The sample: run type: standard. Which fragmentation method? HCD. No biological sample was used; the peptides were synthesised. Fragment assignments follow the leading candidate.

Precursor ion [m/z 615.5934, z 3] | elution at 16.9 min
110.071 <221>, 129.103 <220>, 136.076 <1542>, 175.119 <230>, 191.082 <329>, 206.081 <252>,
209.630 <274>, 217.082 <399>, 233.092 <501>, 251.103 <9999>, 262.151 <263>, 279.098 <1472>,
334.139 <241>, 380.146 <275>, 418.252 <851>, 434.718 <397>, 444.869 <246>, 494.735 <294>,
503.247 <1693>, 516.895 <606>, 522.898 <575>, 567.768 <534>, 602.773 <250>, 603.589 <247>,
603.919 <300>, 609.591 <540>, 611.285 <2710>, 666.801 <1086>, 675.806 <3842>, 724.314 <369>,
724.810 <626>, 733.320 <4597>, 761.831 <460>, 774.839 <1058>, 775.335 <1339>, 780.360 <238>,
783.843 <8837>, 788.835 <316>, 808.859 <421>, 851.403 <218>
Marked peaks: 175.119 (y1); 262.151 (y2); 418.252 (y3); 209.630 (y3 2+); 434.718 (y7 2+); 503.247 (y8 2+); 567.768 (y9 2+); 611.285 (y10 2+); 675.806 (y11 2+); 733.320 (y12 2+); 783.843 (y13 2+); 522.898 (y13 3+); 279.098 (b2); 380.146 (b3); 780.360 (y6-NH3); 851.403 (y7-NH3); 494.735 (y8-NH3 2+); 602.773 (y10-NH3 2+); 666.801 (y11-H2O 2+); 724.314 (y12-H2O 2+); 724.810 (y12-NH3 2+); 774.839 (y13-H2O 2+); 775.335 (y13-NH3 2+); 251.103 (a2); 609.591 (precursor-H2O 3+); 217.082 (internal TD); 110.071 (imm(H)); 136.076 (imm(Y))
Candidate peptides:
- DYTDESEHATYDRSR - 99%
PTMs: none
Molecular formula: C75H109N23O32
Theoretical neutral mass: 1843.7609 Da
Error: -1.4 ppm
Cleavages seen: 10 of 14
Observed mass: 1843.758 Da